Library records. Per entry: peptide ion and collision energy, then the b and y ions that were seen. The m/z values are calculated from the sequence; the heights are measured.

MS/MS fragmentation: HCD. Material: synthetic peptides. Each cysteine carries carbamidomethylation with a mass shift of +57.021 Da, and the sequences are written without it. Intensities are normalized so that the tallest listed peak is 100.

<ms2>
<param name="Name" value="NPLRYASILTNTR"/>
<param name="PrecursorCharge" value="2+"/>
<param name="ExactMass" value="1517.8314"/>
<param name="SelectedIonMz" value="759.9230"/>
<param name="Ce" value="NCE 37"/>
<mz>175.119 212.103 276.167 325.187 390.210 401.714 481.288 491.257 514.798 565.322 597.833 604.341 644.352 654.375 702.902 715.389 717.425 802.421 804.457 875.495 915.505 1028.589 1038.558 1129.636 1194.659 1243.679 1344.727</mz>
<h>68 19 15 25 14 7 25 18 3 2 12 27 6 5 16 11 16 28 46 59 46 34 100 15 3 14 6</h>
<label>"y1" "b2" "y2" "b3" "y3" "b7++" "b4" "y4" "b9++" "b10++" "y10++" "y5" "b5" "y11++" "y12++" "b6" "y6" "b7" "y7" "y8" "b8" "b9" "y9" "b10" "y10" "b11" "b12"</label>
</ms2>

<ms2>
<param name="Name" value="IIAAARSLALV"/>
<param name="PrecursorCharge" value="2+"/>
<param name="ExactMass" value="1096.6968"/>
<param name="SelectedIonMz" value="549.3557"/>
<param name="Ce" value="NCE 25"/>
<mz>118.086 227.175 231.170 298.213 302.207 342.214 369.250 398.756 415.292 434.274 436.272 440.287 490.816 492.814 502.324 596.388 658.425 683.420 729.462 796.504 800.499 867.541 871.536 980.625 984.620</mz>
<h>9 51 21 12 4 1 3 5 1 24 1 1 8 2 1 2 3 3 8 10 14 50 100 13 5</h>
<label>"y1" "b2" "y2" "b3" "y3" "b7++" "b4" "b8++" "y4" "b9++" "y9++" "b5" "b10++" "y10++" "y5" "b6" "y6" "b7" "y7" "b8" "y8" "b9" "y9" "b10" "y10"</label>
</ms2>

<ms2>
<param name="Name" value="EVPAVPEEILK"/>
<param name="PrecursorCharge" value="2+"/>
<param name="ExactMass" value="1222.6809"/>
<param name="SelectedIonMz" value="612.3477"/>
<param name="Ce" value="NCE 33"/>
<mz>147.113 229.118 260.197 326.171 364.713 373.281 397.208 414.247 498.292 502.324 631.366 728.419 827.487 898.524 995.577</mz>
<h>14 6 7 2 3 5 3 2 38 4 3 100 24 17 23</h>
<label>"y1" "b2" "y2" "b3" "y6++" "y3" "b4" "y7++" "y9++" "y4" "y5" "y6" "y7" "y8" "y9"</label>
</ms2>

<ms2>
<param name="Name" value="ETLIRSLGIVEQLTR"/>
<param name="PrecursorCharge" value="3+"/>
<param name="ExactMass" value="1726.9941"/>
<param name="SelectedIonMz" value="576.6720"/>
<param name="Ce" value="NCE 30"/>
<mz>175.119 231.098 259.158 276.167 323.680 344.182 373.214 389.251 429.756 435.756 492.298 517.309 613.367 636.375 646.352 692.917 700.399 745.420 749.459 799.983 813.483 858.504 870.504 915.526 983.588 1082.657 1115.642 1211.699</mz>
<h>10 6 1 18 1 1 7 21 1 1 1 57 1 13 100 19 2 64 44 9 3 5 27 15 27 5 1 1</h>
<label>"y1" "b2" "y4++" "y2" "y5++" "b3" "y6++" "y3" "y7++" "b8++" "b9++" "y4" "b5" "y11++" "y5" "y12++" "b6" "y6" "y13++" "y14++" "b7" "y7" "b8" "y8" "b9" "b10" "y10" "b11"</label>
</ms2>

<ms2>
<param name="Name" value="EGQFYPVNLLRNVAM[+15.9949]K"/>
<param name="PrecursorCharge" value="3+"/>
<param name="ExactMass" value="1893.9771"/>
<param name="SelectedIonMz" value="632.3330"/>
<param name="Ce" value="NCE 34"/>
<mz>147.113 187.071 294.148 315.130 365.185 424.245 462.198 464.254 480.787 537.808 578.297 587.342 635.869 717.400 734.398 790.935 847.482 883.475 960.566 1074.609 1173.677 1270.730</mz>
<h>10 2 12 14 6 9 2 1 2 9 2 7 100 29 4 11 6 1 4 10 4 6</h>
<label>"y1" "b2" "y2" "b3" "y3" "y7++" "b4" "y4" "y8++" "y9++" "y5" "y10++" "y11++" "y12++" "y6" "y13++" "y7" "y15++" "y8" "y9" "y10" "y11"</label>
</ms2>

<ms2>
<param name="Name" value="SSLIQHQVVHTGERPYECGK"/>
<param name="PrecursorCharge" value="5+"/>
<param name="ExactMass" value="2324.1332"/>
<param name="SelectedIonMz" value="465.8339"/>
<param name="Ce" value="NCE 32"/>
<mz>147.113 175.071 204.134 364.165 377.165 445.203 478.226 548.248 598.772 599.621 667.301 680.002 708.865 716.836 753.324 766.370 830.399 898.928 1196.536</mz>
<h>33 31 16 19 18 25 19 42 51 100 50 27 24 29 12 35 34 13 10</h>
<label>"y1" "b2" "y2" "y3" "y6++" "y11+++" "y12+++" "y9++" "y10++" "y15+++" "y11++" "y17+++" "b13++" "y12++" "y6" "y13++" "y14++" "y15++" "y10"</label>
</ms2>

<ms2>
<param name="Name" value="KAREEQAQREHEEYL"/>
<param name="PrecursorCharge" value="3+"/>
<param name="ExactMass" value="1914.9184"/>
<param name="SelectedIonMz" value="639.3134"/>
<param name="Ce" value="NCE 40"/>
<mz>132.102 200.139 295.165 307.666 356.240 371.696 407.214 471.244 485.283 549.294 552.259 613.815 614.326 682.345 690.309 742.384 746.866 811.388 813.421 892.919 941.480 1103.512 1226.624</mz>
<h>23 1 31 3 5 3 3 1 4 16 1 40 30 100 1 5 63 84 3 4 3 1 1</h>
<label>"y1" "b2" "y2" "b5++" "b3" "b6++" "b7++" "b8++" "b4" "b9++" "y8++" "b10++" "b5" "b11++" "y5" "b6" "b12++" "b13++" "b7" "b14++" "b8" "y8" "b10"</label>
</ms2>

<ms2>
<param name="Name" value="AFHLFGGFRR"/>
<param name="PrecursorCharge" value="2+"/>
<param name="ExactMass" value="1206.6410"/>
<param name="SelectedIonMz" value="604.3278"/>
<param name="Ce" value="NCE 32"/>
<mz>175.119 219.113 331.220 356.172 426.746 469.256 495.275 535.310 568.809 592.331 616.324 673.346 730.367 739.400 852.484 877.436 989.543 1033.537</mz>
<h>71 2 2 100 4 28 72 3 14 18 7 6 2 39 22 3 3 19</h>
<label>"y1" "b2" "y2" "b3" "y7++" "b4" "y8++" "y4" "y9++" "y5" "b5" "b6" "b7" "y6" "y7" "b8" "y8" "b9"</label>
</ms2>

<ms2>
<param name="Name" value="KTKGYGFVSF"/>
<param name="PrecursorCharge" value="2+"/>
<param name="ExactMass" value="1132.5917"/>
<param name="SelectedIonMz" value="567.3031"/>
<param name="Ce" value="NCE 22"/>
<mz>166.086 230.150 253.118 352.187 358.245 391.713 415.266 441.248 484.764 499.255 556.277 578.330 635.351 776.361 782.420 881.488 904.456 968.520 1005.504</mz>
<h>27 4 100 9 6 3 1 29 57 1 2 10 3 4 21 98 6 18 19</h>
<label>"y1" "b2" "y2" "y3" "b3" "b7++" "b4" "b8++" "b9++" "y4" "y5" "b5" "b6" "y7" "b7" "b8" "y8" "b9" "y9"</label>
</ms2>

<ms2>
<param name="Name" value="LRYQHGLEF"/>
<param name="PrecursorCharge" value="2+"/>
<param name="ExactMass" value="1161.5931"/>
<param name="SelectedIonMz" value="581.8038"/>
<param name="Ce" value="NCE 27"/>
<mz>166.086 270.192 295.129 349.690 378.201 408.213 433.256 434.743 465.234 499.264 525.262 561.314 602.293 698.373 755.395 868.479 893.415 997.521</mz>
<h>5 2 5 5 40 1 1 35 2 100 1 9 7 18 10 14 3 3</h>
<label>"y1" "b2" "y2" "b5++" "b6++" "y3" "b3" "b7++" "y4" "b8++" "y8++" "b4" "y5" "b5" "b6" "b7" "y7" "b8"</label>
</ms2>